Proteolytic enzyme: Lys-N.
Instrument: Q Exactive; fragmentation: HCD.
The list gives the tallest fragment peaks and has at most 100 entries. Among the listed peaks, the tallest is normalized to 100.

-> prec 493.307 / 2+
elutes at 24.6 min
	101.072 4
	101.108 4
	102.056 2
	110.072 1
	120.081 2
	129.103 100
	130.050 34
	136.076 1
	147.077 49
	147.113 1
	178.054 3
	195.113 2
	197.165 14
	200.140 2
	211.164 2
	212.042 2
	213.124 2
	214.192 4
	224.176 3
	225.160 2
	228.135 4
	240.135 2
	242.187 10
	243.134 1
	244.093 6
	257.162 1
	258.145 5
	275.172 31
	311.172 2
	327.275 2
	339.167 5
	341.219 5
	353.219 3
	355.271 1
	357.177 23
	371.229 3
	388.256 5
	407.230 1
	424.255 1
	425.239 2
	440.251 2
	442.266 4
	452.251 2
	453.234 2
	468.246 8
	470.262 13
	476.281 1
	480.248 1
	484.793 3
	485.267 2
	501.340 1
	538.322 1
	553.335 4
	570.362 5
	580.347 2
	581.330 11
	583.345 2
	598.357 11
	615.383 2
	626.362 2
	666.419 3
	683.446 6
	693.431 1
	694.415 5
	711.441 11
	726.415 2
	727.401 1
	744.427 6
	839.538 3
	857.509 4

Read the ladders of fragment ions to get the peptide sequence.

Since the precursor at m/z 493.307 has charge 2+, its neutral mass is 984.599 Da.

We read the y series from the C-terminus, starting from water plus a proton (19.018):
y1 147.077: +128.059 = Q
y2 275.172: +128.095 = K
y3 388.256: +113.084 = L/I
y4 501.340: +113.084 = L/I
y5 615.383: +114.043 = N
y6 744.427: +129.044 = E
y7 857.509: +113.082 = L/I
MH+ exceeds the last y ion by 128.10, corresponding to K

b series, read from the N-terminus, starting from a proton (1.007):
b2 242.187: +241.180 = maybe K + L/I; order not shown
b3 371.229: +129.042 = E
b5 598.357: +227.128 = maybe A + R, or L/I + N, or Q + V; order not shown
b6 711.441: +113.084 = L/I
b7 839.538: +128.097 = K
The gap from the last b ion to the whole peptide (MH+, less water) is 128.06, which corresponds to Q

The sequence assigned to this spectrum is KIENLIKQ, and its computed mass is 984.597 Da. These steps cannot tell L from I.

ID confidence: 99%
Peaks accounted for: 147.077 y1, 130.050 y1-NH3, 275.172 y2, 357.177 int. IEN, 470.262 int. IENL, 581.330 b5-NH3, 598.357 b5, 711.441 b6, 242.187 b2, 468.246 b4-NH3, 244.093 int. EN, 744.427 y6, 683.446 a6, 258.145 y2-NH3, 570.362 a5, 388.256 y3, 339.167 int. IEN-H2O, 694.415 b6-NH3, 341.219 int. NLI, 101.108 a1, 228.135 int. NL, 101.072 imm. Q, 214.192 a2, 857.509 y7, 484.793 precursor-NH3++, 371.229 b3, 224.176 b2-H2O, 839.538 b7, 353.219 b3-H2O, 615.383 y5, 225.160 b2-NH3, 102.056 imm. E, 726.415 y6-H2O, 580.347 b5-H2O, 200.140 int. NL-CO, 501.340 y4, 727.401 y6-NH3, 243.134 int. IE, 257.162 y2-H2O, 355.271 int. LIK, 693.431 b6-H2O